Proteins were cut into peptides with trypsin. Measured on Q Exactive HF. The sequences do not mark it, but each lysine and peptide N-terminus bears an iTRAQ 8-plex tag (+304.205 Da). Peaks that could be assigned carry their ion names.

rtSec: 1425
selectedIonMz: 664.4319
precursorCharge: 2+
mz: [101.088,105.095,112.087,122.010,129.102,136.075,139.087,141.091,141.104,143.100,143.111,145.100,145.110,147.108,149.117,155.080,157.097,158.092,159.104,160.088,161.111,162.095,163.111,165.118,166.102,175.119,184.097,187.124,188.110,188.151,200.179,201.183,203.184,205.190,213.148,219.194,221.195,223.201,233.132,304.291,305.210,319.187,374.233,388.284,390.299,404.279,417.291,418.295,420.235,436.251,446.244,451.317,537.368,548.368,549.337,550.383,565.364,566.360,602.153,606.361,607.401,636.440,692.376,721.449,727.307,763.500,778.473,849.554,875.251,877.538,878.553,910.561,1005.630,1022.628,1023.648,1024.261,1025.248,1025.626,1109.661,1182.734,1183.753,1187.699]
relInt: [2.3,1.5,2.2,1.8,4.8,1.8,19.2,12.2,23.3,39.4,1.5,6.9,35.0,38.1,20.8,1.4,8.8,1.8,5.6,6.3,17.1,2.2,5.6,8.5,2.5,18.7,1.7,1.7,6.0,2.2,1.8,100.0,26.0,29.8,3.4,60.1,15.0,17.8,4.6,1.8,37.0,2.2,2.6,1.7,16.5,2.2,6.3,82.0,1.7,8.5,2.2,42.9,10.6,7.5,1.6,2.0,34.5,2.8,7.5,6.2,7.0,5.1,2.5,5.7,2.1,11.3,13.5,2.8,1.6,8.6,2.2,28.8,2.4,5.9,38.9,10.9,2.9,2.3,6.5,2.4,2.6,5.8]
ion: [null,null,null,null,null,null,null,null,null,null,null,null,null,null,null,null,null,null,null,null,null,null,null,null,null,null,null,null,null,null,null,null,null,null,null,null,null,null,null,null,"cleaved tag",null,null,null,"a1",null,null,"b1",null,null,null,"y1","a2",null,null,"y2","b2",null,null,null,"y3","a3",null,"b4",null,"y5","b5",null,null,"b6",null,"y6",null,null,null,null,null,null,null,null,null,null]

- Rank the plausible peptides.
  IFVGGVK
Assignment confidence: strong
Alternatives: nothing close

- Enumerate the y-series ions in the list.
  y1, y2, y3, y5 and y6.

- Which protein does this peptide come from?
  Heteroous nuclear ribonucleoprotein A0 (A0A3Q1ECW1), residues 106 to 112.